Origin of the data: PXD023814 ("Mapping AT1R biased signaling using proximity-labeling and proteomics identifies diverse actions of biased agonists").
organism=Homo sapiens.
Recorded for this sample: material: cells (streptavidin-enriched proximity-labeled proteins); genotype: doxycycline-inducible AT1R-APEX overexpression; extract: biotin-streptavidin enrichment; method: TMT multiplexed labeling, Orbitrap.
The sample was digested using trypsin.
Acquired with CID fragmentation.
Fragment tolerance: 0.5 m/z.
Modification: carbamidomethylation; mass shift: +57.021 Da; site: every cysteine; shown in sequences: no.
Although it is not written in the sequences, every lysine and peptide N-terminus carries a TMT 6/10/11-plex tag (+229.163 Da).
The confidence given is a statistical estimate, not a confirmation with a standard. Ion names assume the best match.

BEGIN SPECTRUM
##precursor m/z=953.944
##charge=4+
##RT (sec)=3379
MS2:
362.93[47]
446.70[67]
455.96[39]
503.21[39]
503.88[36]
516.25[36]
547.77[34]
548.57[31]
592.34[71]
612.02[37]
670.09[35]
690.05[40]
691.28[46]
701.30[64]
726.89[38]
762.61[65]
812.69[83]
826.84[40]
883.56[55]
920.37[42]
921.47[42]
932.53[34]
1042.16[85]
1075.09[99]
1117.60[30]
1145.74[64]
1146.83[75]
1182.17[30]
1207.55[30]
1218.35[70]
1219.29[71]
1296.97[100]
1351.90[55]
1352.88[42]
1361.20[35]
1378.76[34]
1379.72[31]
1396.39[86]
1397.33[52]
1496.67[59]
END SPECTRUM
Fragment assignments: [(592.34, "y_3"), (1218.35, "b_22^2+"), (762.61, "b_14^2+"), (1145.74, "y_18^2+"), (362.93, "b_6^2+"), (691.28, "y_4"), (920.37, "y_6"), (826.84, "b_16^2+"), (455.96, "b_8^2+"), (726.89, "b_13^2+"), (612.02, "b_11^2+"), (516.25, "b_4"), (547.77, "b_10^2+"), (1378.76, "y_10"), (1379.72, "y_10 13C")]
Best hit: ASAGHAVSIAQDDAGADDWETDPDFVNDVSEK and a sodium ion in place of a proton (+21.982 Da), position not fixed by the fragments (0.40)